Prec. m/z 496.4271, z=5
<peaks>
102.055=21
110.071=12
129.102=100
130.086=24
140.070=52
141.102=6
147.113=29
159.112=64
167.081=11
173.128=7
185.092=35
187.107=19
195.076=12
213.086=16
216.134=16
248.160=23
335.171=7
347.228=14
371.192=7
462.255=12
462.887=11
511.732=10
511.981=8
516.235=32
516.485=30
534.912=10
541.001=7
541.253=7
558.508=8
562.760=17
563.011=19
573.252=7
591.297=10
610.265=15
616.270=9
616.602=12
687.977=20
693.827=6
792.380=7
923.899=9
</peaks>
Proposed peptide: ETSVSKEDTDHEEKASNEDVTK, 0.99
Mods: none | Elemental formula: C99H160N28O46 | Monoisotopic mass: 2477.1041 Da | Intensity explained: 47% | Backbone bonds with an ion: 10 of 21 | Source protein: PC4 and SFRS1-interacting protein (PSIP1, O75475) | Observed mass: 2477.099 Da | Order not fixed by the main ion series: E1-V4, S5-K6, T9-D10, H11-N17
Labelled peaks:
<peaks>
102.055=21 [a1]
110.071=12 [imm(H)]
129.102=100 [y1-H2O]
130.086=24 [y1-NH3]
140.070=52 [unassigned]
141.102=6 [unassigned]
147.113=29 [y1]
159.112=64 [unassigned]
167.081=11 [unassigned]
173.128=7 [unassigned]
185.092=35 [unassigned]
187.107=19 [unassigned]
195.076=12 [unassigned]
213.086=16 [b2-H2O]
216.134=16 [unassigned]
248.160=23 [y2]
335.171=7 [unassigned]
347.228=14 [y3]
371.192=7 [unassigned]
462.255=12 [y4]
462.887=11 [y12+++]
511.732=10 [unassigned]
511.981=8 [unassigned]
516.235=32 [unassigned]
516.485=30 [unassigned]
534.912=10 [y14+++]
541.001=7 [unassigned]
541.253=7 [unassigned]
558.508=8 [unassigned]
562.760=17 [unassigned]
563.011=19 [unassigned]
573.252=7 [y15+++]
591.297=10 [y5]
610.265=15 [unassigned]
616.270=9 [y16+++]
616.602=12 [y16+++ iso1]
687.977=20 [y18+++]
693.827=6 [y12++]
792.380=7 [unassigned]
923.899=9 [y16++]
</peaks>

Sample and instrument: Biological source: Homo sapiens. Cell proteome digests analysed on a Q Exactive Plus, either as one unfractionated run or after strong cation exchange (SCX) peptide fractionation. Conditions of this sample: method: strong cation exchange fractionation; extract: strong cation exchange peptide fraction; fraction: SCX fraction 4. Protease: trypsin. Tandem mass spectra were obtained by HCD.